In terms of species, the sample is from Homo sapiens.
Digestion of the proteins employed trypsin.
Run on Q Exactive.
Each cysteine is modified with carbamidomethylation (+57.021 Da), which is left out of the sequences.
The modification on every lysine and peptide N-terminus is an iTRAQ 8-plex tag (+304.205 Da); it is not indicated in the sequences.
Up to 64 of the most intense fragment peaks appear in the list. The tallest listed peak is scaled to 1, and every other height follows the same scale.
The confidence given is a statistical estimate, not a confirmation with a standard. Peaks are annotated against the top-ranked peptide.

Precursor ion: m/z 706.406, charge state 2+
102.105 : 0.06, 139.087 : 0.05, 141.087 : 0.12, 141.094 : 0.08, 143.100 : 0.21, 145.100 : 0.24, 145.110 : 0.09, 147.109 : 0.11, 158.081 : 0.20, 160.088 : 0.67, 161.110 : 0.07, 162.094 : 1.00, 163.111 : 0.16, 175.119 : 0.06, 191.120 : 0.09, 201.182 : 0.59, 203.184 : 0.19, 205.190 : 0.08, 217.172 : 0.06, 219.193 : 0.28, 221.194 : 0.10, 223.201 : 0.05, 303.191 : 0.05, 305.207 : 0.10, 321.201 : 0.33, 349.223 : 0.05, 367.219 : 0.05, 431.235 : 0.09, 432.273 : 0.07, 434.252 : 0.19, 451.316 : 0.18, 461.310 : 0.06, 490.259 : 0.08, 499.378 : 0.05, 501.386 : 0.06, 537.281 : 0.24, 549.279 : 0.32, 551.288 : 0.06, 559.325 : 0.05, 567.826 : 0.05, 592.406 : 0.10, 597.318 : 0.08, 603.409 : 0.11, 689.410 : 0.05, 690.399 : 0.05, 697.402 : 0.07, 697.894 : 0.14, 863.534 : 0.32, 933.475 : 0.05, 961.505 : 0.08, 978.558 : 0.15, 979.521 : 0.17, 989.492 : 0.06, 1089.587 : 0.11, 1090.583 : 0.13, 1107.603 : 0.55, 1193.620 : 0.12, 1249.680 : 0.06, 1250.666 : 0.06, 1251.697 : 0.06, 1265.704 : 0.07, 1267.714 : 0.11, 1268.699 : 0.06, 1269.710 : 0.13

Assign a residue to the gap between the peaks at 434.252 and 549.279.
Delta = 115.027; match: aspartate (D) (residue mass 115.027).

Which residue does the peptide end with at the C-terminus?
K, that is, lysine.

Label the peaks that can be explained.
  451.316 y1
  863.534 y5
  432.273 y5++
  978.558 y6
  434.252 b1
  549.279 b2
  961.505 b6
  697.402 p-H2O++
  697.894 p-NH3++

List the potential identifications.
EDAANRK (highly likely, 95%)